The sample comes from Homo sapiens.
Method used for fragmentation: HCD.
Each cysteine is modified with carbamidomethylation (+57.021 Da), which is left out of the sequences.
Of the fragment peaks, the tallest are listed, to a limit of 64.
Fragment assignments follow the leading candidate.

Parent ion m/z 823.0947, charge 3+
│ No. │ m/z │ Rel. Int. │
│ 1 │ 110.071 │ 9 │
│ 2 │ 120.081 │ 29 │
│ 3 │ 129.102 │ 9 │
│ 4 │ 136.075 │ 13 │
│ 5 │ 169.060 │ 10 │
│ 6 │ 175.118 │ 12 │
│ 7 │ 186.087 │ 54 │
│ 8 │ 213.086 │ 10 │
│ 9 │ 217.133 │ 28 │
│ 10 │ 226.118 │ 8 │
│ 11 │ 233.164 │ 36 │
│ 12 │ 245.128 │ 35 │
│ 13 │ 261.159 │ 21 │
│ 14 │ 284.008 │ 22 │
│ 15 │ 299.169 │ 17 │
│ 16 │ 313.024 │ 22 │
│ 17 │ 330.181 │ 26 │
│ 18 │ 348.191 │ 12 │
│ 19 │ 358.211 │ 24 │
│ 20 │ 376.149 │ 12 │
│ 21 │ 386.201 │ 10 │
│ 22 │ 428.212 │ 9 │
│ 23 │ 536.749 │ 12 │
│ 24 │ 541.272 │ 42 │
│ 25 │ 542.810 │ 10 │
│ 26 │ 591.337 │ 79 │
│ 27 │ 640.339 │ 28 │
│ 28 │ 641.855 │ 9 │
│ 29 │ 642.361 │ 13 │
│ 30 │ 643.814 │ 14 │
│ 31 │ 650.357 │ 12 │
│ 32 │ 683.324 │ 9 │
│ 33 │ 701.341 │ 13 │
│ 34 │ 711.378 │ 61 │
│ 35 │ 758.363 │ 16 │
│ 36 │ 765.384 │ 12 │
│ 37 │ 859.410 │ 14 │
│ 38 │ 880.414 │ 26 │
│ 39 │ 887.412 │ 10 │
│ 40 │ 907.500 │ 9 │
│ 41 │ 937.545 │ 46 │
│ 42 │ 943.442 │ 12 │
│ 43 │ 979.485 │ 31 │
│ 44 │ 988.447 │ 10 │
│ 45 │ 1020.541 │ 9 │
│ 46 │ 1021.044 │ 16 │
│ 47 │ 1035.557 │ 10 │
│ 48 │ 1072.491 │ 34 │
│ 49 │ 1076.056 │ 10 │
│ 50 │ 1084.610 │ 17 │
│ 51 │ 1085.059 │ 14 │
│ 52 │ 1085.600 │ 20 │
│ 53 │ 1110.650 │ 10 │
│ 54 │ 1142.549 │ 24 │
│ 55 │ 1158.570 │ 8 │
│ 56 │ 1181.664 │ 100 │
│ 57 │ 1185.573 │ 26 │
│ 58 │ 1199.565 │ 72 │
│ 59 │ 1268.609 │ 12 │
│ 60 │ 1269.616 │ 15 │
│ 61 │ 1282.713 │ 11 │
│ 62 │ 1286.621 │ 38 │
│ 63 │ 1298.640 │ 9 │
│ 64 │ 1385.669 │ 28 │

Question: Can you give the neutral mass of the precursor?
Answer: Applying (m/z − 1.00728) × 3 yields 2466.262 Da.

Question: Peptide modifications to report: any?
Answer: Negative.

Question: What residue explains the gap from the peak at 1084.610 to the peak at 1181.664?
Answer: It works out to 97.054, which fits proline (P) (residue mass 97.053).

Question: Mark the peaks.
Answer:
110.071  immonium H
120.081  immonium F
129.102  y1-H2O
169.060  b2-NH3
186.087  b2
217.133  int. PF-CO
233.164  int. FL-CO
245.128  int. PF
261.159  int. FL
299.169  b3
358.211  int. PFL
386.201  y3-H2O
428.212  b4
536.749  b10²⁺
541.272  y4
542.810  y9²⁺
591.337  y10²⁺
640.339  y5
641.855  y11²⁺
642.361  y11²⁺ 13C
643.814  b12²⁺
711.378  y6
937.545  y8
943.442  b9
1020.541  y18²⁺
1021.044  y18²⁺ 13C
1072.491  b10
1076.056  y19-H2O²⁺
1084.610  y9
1085.059  y19²⁺
1181.664  y10
1185.573  b11
1268.609  b12-H2O
1269.616  b12-H2O 13C
1282.713  y11
1286.621  b12

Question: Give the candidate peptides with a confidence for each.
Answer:
1. ANIESANKDELTPFLLAVHEQK [firm, 99%]

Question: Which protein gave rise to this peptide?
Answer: Putative ankyrin repeat domain-containing protein 26-like protein (ANKRD26P1, Q6NSI1), residues 173 to 194.

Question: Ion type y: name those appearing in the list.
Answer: y4, y5, y6, y8, y9, y10, y11, y18 and y19.

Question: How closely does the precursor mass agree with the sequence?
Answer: The theoretical m/z is 823.0991, which gives an error of -5.3 ppm.